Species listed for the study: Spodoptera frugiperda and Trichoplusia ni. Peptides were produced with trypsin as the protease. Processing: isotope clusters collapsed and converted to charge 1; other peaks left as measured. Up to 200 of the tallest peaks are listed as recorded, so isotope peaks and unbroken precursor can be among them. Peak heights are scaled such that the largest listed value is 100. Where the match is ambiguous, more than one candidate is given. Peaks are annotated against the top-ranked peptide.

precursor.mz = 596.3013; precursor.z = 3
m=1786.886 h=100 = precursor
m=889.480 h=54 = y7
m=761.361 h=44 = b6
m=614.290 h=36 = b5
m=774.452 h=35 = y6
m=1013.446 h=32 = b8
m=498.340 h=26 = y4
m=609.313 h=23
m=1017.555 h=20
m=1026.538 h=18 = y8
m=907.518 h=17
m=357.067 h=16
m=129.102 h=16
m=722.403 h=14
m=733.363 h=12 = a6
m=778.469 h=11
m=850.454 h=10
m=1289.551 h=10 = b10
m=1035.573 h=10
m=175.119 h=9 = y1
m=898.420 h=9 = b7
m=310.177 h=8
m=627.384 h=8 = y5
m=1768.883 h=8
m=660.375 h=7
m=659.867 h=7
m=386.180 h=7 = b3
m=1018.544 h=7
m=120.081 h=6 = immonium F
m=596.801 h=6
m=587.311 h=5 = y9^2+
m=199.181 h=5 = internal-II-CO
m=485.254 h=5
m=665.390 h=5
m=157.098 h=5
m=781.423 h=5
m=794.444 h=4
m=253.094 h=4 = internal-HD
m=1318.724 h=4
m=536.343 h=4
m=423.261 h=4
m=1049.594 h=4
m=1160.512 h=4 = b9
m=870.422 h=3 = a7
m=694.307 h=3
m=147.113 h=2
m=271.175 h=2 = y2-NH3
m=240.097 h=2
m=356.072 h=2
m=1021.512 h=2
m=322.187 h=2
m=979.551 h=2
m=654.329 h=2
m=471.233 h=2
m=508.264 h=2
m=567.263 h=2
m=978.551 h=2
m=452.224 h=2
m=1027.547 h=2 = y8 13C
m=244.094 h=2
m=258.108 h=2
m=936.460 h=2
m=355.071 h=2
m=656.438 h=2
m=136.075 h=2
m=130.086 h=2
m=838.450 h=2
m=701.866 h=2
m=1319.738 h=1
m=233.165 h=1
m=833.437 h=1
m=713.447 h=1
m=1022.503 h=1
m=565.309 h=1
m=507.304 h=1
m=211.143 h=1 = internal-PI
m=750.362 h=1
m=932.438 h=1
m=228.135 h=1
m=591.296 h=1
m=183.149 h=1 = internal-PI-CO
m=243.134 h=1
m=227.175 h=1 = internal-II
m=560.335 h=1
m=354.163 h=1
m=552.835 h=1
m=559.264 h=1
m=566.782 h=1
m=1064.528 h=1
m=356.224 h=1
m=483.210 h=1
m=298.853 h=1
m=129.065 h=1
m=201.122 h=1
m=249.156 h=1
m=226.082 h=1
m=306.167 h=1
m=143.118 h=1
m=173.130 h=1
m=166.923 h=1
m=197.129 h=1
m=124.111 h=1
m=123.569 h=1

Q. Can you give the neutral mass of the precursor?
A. Taking the proton mass 1.00728 off the m/z and then multiplying by 3 gives 1785.882 Da.

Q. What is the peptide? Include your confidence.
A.
1. RNDVEFHDFEPIIR, firm, 99%

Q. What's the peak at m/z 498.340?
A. m/z 498.340, ion y4, the last 4 residues (PIIR), charge 1+.

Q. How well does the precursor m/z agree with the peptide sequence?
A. Theory gives m/z 596.3006; the error is then +1.3 ppm.